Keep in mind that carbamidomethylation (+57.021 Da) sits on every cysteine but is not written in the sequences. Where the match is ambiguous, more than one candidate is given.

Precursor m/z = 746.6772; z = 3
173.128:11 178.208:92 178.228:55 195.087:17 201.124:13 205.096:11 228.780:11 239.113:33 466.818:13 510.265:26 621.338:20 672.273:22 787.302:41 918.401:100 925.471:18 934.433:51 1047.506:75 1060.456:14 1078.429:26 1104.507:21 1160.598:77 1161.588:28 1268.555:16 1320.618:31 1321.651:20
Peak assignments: 918.401 y7; 1078.429 y8; 205.096 b2; 934.433 b8; 1047.506 b9; 1160.598 b10; 1320.618 b11; 672.273 int PDCGK(+114.04); 787.302 int PDCGK(+114.04)D
Proposed sequence: GFLTERDDILCPDCGK(+114.04)DI
Est. probability: 90%
PTMs: a diglycine remnant of ubiquitin on K16
Formula: C93H148N26O34S2
Theoretical neutral mass: 2237.0093 Da
Intensity explained: 52%
Bond coverage: 5 of 17
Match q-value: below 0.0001
Stretches of unproven order: G1-F2, L3-D8, P12-I18

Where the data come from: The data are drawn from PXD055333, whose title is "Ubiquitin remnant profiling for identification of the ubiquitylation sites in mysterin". Organism(s): Homo sapiens. Sample conditions: strain: HEK293T; material: cells; genotype: mysterin RING finger mutant (H4014N) overexpression; extract: K-ε-GG ubiquitin remnant peptide enrichment. Protein cleavage by trypsin. Measured on Orbitrap Fusion Lumos (HCD).